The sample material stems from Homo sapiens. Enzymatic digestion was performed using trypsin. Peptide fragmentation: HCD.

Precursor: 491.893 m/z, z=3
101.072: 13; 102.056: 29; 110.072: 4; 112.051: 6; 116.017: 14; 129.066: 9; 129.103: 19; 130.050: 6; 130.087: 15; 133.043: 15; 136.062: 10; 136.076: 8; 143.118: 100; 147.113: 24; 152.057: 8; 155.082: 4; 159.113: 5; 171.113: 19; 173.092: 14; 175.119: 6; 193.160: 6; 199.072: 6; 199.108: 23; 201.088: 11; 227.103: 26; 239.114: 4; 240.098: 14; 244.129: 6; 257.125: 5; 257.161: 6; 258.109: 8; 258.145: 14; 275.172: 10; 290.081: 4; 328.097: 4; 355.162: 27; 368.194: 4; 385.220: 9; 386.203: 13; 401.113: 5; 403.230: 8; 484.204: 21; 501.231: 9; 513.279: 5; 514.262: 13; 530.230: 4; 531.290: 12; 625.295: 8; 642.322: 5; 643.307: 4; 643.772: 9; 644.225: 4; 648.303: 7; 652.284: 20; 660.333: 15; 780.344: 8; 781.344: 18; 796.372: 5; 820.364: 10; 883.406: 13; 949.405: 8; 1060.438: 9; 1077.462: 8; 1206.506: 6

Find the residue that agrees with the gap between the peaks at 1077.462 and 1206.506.
The separation is 129.044, consistent with glutamate (E) at residue mass 129.043.

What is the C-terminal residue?
K = lysine.

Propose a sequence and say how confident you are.
GLPEQEC[+57.0215]EQQQK (99%)

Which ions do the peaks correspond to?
{"y1": 147.11, "y2": 275.17, "y3": 403.23, "y4": 531.29, "y5": 660.33, "y6": 820.36, "y7": 949.41, "y8": 1077.46, "y9": 1206.51, "y10++": 652.28, "b2": 171.11, "y1-H2O": 129.10, "y1-NH3": 130.09, "y2-H2O": 257.16, "y2-NH3": 258.15, "y3-H2O": 385.22, "y3-NH3": 386.20, "y4-H2O": 513.28, "y4-NH3": 514.26, "y5-H2O": 642.32, "y5-NH3": 643.31, "y8-NH3": 1060.44, "y8-H2O++": 530.23, "y10-NH3++": 643.77, "a2": 143.12, "PE-CO internal": 199.11, "PE internal": 227.10, "EQ-H2O internal": 240.10, "QQ internal": 257.13, "EQ internal": 258.11, "EC[+57.0215] internal": 290.08, "PEQ internal": 355.16, "PEQE internal": 484.20, "Q immonium": 101.07, "E immonium": 102.06, "C(cam) immonium": 133.04}